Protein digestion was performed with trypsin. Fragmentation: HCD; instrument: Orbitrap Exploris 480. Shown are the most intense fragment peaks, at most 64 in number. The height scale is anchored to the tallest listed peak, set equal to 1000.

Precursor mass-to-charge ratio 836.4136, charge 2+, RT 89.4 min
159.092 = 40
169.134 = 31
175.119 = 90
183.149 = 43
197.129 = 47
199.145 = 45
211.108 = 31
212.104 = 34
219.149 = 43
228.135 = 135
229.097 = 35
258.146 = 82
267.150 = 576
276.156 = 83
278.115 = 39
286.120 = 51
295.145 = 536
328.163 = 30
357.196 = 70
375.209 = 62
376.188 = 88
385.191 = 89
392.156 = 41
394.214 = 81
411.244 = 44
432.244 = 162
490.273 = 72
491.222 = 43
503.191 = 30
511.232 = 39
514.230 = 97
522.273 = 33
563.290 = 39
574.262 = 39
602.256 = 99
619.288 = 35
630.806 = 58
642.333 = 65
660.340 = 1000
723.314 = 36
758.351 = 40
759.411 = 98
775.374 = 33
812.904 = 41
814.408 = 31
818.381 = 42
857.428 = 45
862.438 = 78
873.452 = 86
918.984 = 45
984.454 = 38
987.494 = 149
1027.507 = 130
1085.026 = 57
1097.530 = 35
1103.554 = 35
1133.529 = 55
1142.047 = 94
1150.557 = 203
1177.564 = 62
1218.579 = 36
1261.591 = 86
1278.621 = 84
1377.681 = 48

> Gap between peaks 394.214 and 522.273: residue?
The interval measures 128.059 and matches glutamine (Q), residue mass 128.059.

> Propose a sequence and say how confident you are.
FFVQYNNVPMGVEK
Assignment confidence: confident
Alternative assignments: n/a

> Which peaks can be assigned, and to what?
276.16 is y2 | 432.24 is y4 | 563.29 is y5 | 660.34 is y6 | 759.41 is y7 | 873.45 is y8 | 987.49 is y9 | 1150.56 is y10 | 1278.62 is y11 | 1377.68 is y12 | 295.15 is b2 | 394.21 is b3 | 522.27 is b4 | 258.15 is y2-H2O | 642.33 is y6-H2O | 1133.53 is y10-NH3 | 1261.59 is y11-NH3 | 630.81 is y11-H2O++ | 267.15 is a2 | 169.13 is internal-VP-CO | 197.13 is internal-VP | 228.14 is internal-VQ | 278.12 is internal-YN | 328.16 is internal-NNV | 385.19 is internal-VPMG | 392.16 is internal-YNN | 491.22 is internal-YNNV | 514.23 is internal-PMGVE